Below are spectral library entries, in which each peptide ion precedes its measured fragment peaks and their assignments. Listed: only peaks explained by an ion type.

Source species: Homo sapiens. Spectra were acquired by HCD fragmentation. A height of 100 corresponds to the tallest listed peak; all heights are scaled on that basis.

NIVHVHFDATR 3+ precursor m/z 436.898
845.424;59% = y7
746.356;99% = y6
609.299;44% = y5
541.280;36% = y9²⁺
491.745;44% = y8²⁺
462.230;25% = y4
423.217;10% = y7²⁺
373.683;14% = y6²⁺
361.189;7% = y9³⁺
350.218;5% = internal IVH
347.203;39% = y3
336.203;25% = internal VHV
237.134;86% = internal VH
228.134;19% = b2
209.140;32% = internal VH-CO
200.139;100% = a2
175.119;14% = y1
120.081;26% = imm. F
110.071;52% = imm. H
Confidence: 0.99